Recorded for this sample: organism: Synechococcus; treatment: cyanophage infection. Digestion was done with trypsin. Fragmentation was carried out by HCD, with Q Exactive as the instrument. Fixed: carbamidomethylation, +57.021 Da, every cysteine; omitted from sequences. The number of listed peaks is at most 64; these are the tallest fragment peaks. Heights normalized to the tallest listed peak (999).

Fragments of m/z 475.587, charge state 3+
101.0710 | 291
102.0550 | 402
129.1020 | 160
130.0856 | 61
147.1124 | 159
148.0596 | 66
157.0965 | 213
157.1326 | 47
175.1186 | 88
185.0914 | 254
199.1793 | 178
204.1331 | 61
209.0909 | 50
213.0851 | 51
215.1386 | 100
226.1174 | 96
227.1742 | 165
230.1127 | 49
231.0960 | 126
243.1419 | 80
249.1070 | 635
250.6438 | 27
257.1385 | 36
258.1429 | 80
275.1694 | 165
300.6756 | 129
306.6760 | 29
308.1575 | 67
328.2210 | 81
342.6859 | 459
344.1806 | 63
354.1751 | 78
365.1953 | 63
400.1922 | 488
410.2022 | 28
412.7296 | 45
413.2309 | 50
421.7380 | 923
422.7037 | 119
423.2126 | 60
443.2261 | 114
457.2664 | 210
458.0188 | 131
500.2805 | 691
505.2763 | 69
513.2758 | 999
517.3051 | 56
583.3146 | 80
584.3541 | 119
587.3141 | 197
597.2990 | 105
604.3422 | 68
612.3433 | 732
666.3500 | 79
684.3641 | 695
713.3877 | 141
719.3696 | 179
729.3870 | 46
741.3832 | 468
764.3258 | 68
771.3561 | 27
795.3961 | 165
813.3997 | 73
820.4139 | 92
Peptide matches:
#1 RQDLVEPSPQQK - 0.99
Modifications: none
Theoretical neutral mass: 1423.7419 Da
Matched intensity: 61%
Bonds covered: 8 of 11
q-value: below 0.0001
Measured neutral mass: 1423.739 Da
Order not fixed by the main ion series: R1-D3, P9-Q10
Explained peaks: 101.0710 = Q immonium, 102.0550 = E immonium, 129.1020 = y1-H2O, 130.0856 = y1-NH3, 147.1124 = y1, 157.0965 = int(PS-CO), 185.0914 = int(PS), 226.1174 = int(PQ), 250.6438 = y4++, 257.1385 = b4++, 258.1429 = y2-NH3, 275.1694 = y2, 306.6760 = b5++, 342.6859 = y6++, 354.1751 = int(PQQ), 400.1922 = b3, 410.2022 = int(PSPQ), 500.2805 = y4, 513.2758 = b4, 587.3141 = y5, 612.3433 = b5, 666.3500 = y6-H2O, 684.3641 = y6, 713.3877 = a6, 741.3832 = b6, 795.3961 = y7-H2O, 813.3997 = y7